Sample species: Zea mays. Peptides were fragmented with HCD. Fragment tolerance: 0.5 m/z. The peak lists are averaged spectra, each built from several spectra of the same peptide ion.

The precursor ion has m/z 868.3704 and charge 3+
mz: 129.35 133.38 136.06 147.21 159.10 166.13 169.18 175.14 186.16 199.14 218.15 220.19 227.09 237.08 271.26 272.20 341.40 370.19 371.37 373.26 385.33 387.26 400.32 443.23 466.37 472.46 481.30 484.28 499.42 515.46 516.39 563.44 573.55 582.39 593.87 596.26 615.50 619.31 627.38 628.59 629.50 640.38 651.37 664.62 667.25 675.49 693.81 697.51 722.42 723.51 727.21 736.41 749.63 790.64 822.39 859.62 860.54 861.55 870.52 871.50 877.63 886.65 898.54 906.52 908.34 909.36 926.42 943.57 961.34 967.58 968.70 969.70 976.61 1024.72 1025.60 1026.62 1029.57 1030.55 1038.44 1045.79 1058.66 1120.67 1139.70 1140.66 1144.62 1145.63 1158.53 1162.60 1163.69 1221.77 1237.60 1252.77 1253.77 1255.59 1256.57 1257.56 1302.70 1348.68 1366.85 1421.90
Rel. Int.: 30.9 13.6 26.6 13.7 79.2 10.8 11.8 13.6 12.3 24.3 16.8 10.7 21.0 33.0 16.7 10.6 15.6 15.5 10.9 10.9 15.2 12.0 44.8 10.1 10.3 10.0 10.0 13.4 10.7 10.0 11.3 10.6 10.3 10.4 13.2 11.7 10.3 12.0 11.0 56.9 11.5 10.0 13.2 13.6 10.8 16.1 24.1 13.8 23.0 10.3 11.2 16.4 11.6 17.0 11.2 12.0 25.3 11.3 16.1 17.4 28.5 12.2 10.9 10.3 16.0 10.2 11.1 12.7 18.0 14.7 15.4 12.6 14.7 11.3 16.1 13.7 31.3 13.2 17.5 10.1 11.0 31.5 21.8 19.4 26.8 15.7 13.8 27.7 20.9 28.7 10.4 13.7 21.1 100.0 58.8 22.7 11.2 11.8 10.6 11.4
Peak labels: 147.21 (y1), 218.15 (y2), 722.42 (y6), 1029.57 (y8), 515.46 (y8++), 1158.53 (y9), 1255.59 (y10), 628.59 (y10++), 1252.77 (y20++), 237.08 (b2), 697.51 (b6), 860.54 (b7), 481.30 (b8++), 1162.60 (b10), 1348.68 (b11), 129.35 (y1-H2O), 943.57 (b8-H2O), 136.06 (imm Y), 159.10 (imm W), 861.55 (b7 13C), 1030.55 (y8 13C), 1163.69 (b10 13C), 1256.57 (y10 13C)
Peptide call: VHPESFYTNSWPEC(+57.02)FC(+57.02)QTDAK
Probability correct: 0.99
Modified residues: carbamidomethylation on C14 and carbamidomethylation on C16
Formula: C115H159N29O37S2
Theoretical neutral mass: 2602.0893 Da
Intensity explained: 37%
Order not shown by the fragments: P3-F6, N9-S10, C14-F15, C16-D19